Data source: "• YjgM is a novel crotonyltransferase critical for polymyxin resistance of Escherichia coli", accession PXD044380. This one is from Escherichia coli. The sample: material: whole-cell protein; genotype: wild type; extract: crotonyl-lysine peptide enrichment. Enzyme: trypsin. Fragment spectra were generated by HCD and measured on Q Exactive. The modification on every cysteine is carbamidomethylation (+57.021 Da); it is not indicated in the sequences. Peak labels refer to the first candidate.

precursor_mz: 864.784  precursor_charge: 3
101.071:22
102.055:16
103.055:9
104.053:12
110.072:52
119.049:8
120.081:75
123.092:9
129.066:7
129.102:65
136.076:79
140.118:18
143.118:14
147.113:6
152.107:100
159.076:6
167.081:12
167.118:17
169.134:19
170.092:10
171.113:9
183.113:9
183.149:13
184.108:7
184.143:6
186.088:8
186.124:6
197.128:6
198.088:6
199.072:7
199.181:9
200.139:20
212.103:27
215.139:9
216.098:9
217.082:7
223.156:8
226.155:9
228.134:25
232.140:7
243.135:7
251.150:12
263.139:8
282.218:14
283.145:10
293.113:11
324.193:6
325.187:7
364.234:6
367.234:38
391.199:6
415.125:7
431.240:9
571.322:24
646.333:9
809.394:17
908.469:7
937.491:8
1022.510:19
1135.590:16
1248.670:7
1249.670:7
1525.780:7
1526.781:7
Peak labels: 136.076: imm. Y, 120.081: imm. F, 129.102: y1-18, 110.072: imm. H, 367.234: b3, 1022.510: y8, 809.394: y6, 1135.590: y9, 102.055: imm. E, 143.118: a2, 431.240: y3, 171.113: b2, 646.333: y5, 908.469: y7, 1249.670: y10 M+1, 1248.670: y10, 1526.781: y12 M+1, 1525.780: y12, 147.113: y1, 391.199: int. INY
Top hit: AVK[+68.0262]IEESEINYLLNVYNTHFK
Match confidence: confident
Intensity explained: 45%; Cleavages seen: 11 of 20; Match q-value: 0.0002; Species: Escherichia coli; Neutral mass: 2591.330 Da; Order not fixed by the main ion series: A1-V2, I4-I9, N10-Y11, N17-T18, H19-F20